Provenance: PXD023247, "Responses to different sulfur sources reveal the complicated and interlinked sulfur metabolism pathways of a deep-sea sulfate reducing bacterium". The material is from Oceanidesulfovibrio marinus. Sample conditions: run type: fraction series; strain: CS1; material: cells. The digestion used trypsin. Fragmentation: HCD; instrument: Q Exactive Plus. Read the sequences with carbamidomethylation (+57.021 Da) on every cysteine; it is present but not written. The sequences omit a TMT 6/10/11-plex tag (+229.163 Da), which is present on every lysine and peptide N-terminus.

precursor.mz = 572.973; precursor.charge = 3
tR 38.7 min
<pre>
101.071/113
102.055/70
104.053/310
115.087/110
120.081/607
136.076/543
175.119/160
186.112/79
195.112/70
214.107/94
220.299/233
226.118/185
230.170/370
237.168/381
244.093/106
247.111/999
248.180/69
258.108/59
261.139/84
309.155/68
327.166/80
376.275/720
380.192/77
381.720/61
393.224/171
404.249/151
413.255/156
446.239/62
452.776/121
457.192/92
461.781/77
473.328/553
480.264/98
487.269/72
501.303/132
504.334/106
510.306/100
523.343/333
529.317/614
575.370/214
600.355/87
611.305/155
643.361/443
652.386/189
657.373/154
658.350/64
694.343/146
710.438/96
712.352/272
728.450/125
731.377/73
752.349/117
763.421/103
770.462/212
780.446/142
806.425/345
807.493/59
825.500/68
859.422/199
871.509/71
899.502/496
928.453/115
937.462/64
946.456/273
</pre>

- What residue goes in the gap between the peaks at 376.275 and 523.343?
  That is a gap of 147.068, so it matches phenylalanine (F) (residue mass 147.068).

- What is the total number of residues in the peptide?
  Its length is 10 residues.

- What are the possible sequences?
  EVGQYMQEFK (almost certain)

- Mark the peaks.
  {"y1": 376.275, "y2": 523.343, "y3": 652.386, "y4": 780.446, "b4": 643.361, "b5": 806.425, "b6": 937.462, "y4-NH3": 763.421, "y4-H2O^2+": 381.720, "immonium Q": 101.071, "immonium E": 102.055, "immonium M": 104.053, "immonium F": 120.081, "immonium Y": 136.076, "tag ion": 230.170}
Probable co-eluting peptide: YSMTFSPQTPPPPGTPK, 4+, precursor 573.56. Ions: y2 473.328, b2 480.264, b3 611.305, b4 712.352, y5 728.450, y6 825.500, b5 859.422, b6 946.456